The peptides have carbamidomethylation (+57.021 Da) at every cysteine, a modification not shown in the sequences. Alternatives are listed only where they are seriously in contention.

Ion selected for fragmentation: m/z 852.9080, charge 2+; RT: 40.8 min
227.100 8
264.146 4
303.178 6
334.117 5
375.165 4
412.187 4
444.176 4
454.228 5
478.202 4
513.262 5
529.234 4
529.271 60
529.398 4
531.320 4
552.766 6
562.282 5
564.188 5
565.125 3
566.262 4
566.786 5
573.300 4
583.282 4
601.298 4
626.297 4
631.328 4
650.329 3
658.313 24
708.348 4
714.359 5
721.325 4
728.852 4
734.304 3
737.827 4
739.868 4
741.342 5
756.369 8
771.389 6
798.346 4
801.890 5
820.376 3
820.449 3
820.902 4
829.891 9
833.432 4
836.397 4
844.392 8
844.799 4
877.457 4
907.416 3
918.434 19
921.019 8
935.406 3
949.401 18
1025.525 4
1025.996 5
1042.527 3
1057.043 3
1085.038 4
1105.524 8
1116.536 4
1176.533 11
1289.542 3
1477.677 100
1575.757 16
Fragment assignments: 303.178 (y2) | 529.271 (y4) | 658.313 (y5) | 771.389 (y6) | 918.434 (y7) | 552.766 (y8^2) | 626.297 (y9^2) | 1477.677 (y11) | 454.228 (b5) | 601.298 (b6) | 1176.533 (b10) | 583.282 (b6-18) | 573.300 (a6) | 820.902 (p-64^2) | 844.392 (p-17^2)
Matches:
1) AGVPEFWM[Oxidation]IEPEQR (prob. 99%)
Modifications: oxidation on M8
Calculated monoisotopic mass: 1703.7977 Da
Mass error: +2.2 ppm
Bond coverage: 8 of 13
From protein: PD-(D/E)xK nuclease protein (CCNA_03008, A0A0H3CAI3)
Location: 142-155
Protein's organism: Caulobacter vibrioides
Precursor neutral mass: 1703.801 Da

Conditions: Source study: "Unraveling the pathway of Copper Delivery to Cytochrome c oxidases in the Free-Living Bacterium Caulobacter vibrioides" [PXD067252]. Species of origin: Caulobacter vibrioides NA1000. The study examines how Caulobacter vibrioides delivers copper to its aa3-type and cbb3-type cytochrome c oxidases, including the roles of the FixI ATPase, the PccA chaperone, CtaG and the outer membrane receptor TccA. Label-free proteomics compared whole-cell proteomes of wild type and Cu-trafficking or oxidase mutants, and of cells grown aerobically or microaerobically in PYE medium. Protein cleavage by trypsin. Spectrometer: timsTOF Pro.